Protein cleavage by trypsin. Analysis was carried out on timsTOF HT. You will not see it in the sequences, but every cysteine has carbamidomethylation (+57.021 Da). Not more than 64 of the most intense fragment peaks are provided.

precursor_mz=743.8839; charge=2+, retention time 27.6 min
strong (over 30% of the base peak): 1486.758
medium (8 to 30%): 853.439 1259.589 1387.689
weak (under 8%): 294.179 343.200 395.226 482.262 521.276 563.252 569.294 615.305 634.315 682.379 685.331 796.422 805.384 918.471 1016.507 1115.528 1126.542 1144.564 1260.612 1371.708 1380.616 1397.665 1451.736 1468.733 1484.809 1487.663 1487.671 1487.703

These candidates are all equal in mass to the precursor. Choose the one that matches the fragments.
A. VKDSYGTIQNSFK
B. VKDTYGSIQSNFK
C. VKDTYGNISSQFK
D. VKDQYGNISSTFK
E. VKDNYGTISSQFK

Option D: VKDQYGNISSTFK.

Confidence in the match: 0.99
Fragment ions: 294.179 -> y2+, 395.226 -> y3+, 482.262 -> y4+, 569.294 -> y5+, 682.379 -> y6+, 796.422 -> y7+, 853.439 -> y8+, 1016.507 -> y9+, 1144.564 -> y10+, 1259.589 -> y11+, 1387.689 -> y12+, 343.200 -> b3+, 634.315 -> b5+, 805.384 -> b7+, 918.471 -> b8+, 1126.542 -> y10-H2O+, 1486.758 -> prec+